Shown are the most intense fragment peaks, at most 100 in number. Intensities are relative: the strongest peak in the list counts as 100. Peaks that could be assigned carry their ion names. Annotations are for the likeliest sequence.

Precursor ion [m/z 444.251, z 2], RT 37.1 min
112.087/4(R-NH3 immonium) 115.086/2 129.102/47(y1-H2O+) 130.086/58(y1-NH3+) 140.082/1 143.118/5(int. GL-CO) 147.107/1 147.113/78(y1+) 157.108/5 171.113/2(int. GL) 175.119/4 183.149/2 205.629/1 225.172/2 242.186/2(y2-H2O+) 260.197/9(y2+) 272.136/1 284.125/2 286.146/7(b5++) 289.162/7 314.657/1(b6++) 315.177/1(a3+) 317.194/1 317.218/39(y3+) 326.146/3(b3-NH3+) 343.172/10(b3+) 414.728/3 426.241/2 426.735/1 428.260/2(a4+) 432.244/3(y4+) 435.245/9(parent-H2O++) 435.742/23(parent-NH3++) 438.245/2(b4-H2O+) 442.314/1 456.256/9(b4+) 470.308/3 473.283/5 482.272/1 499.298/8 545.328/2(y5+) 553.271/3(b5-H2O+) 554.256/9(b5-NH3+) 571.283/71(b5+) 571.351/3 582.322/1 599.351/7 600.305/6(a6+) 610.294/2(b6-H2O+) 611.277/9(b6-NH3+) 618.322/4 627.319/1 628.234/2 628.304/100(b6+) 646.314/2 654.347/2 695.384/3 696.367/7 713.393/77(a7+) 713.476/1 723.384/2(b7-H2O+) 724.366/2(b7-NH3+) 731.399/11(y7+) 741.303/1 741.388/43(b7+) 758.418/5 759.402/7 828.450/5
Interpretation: RGEIDGLK (prob. 0.99)
Formula: C37H66N12O13
Monoisotopic mass: 886.4872 Da
Backbone bonds with an ion: 6 of 7
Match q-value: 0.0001
Species: Dehalobacter restrictus
Order taken from the database: G2-E3

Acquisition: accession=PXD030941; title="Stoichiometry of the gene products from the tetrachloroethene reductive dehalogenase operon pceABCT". In terms of species, the sample is from Dehalobacter restrictus. Protein cleavage by trypsin. The instrument was Orbitrap Exploris 480, and the fragmentation method was HCD.